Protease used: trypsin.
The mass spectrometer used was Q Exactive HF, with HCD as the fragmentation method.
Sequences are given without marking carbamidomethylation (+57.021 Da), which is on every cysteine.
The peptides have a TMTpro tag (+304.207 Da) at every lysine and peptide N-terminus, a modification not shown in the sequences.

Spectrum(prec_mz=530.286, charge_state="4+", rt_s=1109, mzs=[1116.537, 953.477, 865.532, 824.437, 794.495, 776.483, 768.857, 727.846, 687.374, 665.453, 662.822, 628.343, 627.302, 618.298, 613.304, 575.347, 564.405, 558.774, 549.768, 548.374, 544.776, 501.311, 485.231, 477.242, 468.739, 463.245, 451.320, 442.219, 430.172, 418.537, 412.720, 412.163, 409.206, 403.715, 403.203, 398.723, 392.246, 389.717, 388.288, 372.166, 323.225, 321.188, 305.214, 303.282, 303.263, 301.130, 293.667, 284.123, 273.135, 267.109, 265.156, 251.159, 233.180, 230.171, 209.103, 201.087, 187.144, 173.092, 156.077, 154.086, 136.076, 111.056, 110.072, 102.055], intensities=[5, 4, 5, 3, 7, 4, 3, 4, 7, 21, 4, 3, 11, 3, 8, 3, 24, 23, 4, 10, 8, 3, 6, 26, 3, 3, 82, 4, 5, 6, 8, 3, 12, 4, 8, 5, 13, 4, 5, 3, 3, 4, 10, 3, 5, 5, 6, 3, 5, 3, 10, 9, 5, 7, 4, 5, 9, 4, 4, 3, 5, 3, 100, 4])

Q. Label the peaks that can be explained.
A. 102.06 -> immonium E, 110.07 -> immonium H, 136.08 -> immonium Y, 173.09 -> internal AE-CO, 201.09 -> internal AE, 209.10 -> internal HA, 265.16 -> b2^2+, 267.11 -> internal HE, 273.14 -> internal YH-CO, 293.67 -> b3^2+, 301.13 -> internal YH, 305.21 -> cleaved tag, 372.17 -> internal YHA, 392.25 -> b1, 403.72 -> b5-H2O^2+, 412.16 -> internal HEY-H2O, 412.72 -> b5^2+, 418.54 -> b8^3+, 430.17 -> internal HEY, 442.22 -> b9^3+, 451.32 -> y1, 477.24 -> b6^2+, 485.23 -> b10^3+, 501.31 -> a2, 549.77 -> b7-H2O^2+, 558.77 -> b7^2+, 564.41 -> y2, 618.30 -> b8-H2O^2+, 627.30 -> b8^2+, 662.82 -> b9^2+, 665.45 -> y3, 687.37 -> b4, 768.86 -> b11-H2O^2+, 776.48 -> y4-H2O, 794.50 -> y4, 824.44 -> b5, 865.53 -> y5, 953.48 -> b6, 1116.54 -> b7

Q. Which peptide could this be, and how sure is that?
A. {"SHGTHEYHAETIK": "99%"}